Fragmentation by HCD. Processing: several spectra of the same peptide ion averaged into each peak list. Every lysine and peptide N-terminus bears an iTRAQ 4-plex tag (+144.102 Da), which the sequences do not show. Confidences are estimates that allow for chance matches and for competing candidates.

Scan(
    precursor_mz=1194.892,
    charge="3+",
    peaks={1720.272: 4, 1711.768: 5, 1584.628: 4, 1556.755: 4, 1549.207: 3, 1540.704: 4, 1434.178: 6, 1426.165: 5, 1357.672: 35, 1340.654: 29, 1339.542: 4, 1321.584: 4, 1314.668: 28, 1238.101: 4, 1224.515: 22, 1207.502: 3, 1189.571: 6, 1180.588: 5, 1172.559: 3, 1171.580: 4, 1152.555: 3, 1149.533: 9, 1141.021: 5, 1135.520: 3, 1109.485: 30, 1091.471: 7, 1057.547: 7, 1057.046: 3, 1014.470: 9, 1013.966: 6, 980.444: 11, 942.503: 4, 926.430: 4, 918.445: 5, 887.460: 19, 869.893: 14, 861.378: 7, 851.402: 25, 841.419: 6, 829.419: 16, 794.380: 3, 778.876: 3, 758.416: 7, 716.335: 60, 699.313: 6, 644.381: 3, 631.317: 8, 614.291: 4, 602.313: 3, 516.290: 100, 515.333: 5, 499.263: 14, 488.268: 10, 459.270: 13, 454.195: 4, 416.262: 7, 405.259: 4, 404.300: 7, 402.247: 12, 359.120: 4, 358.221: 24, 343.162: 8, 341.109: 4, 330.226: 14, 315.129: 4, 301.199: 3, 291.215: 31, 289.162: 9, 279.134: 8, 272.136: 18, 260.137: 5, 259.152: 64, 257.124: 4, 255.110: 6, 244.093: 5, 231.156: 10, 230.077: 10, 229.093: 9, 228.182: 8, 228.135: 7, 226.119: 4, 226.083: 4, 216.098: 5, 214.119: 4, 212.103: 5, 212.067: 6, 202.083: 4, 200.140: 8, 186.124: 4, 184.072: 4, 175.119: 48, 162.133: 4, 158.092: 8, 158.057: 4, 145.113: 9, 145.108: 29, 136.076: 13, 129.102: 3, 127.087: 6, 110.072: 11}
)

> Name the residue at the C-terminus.
Arginine, i.e. R.

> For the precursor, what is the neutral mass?
3581.654 Da, found by subtracting 1.00728 from the m/z and multiplying the difference by 3.

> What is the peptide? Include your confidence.
* NVENDLLNNDRDGLKNMDDEEGYDNINR: 0.99

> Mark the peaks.
m/z 136.076: imm. Y
m/z 145.108: intact tag
m/z 158.092: y1-NH3+
m/z 175.119: y1+
m/z 200.140: internal-LN-CO
m/z 202.083: internal-ND-CO
m/z 216.098: internal-EN-CO
m/z 226.083: internal-EN-H2O
m/z 228.135: internal-LN
m/z 229.093: internal-NN
m/z 230.077: internal-ND
m/z 231.156: a1+
m/z 244.093: internal-EN
m/z 259.152: b1+
m/z 272.136: y2-NH3+
m/z 289.162: y2+
m/z 330.226: a2+
m/z 341.109: internal-END-H2O
m/z 343.162: internal-VEN
m/z 358.221: b2+
m/z 359.120: internal-END
m/z 402.247: y3+
m/z 459.270: a3+
m/z 499.263: y4-NH3+
m/z 516.290: y4+
m/z 614.291: y5-NH3+
m/z 631.317: y5+
m/z 699.313: b5-NH3+
m/z 716.335: b5+
m/z 778.876: b12++
m/z 794.380: y6+
m/z 829.419: b6+
m/z 851.402: y7+
m/z 942.503: b7+
m/z 980.444: y8+
m/z 1013.966: y16++
m/z 1014.470: y16++ 13C
m/z 1057.046: b16++
m/z 1057.547: b16++ 13C
m/z 1091.471: y9-H2O+
m/z 1109.485: y9+
m/z 1141.021: y18-NH3++
m/z 1149.533: y18++
m/z 1171.580: b18-NH3++
m/z 1224.515: y10+
m/z 1339.542: y11+
m/z 1434.178: y23++
m/z 1556.755: b12+
m/z 1584.628: y13+

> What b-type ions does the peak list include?
b1, b2, b5, b6, b7, b12 and b16.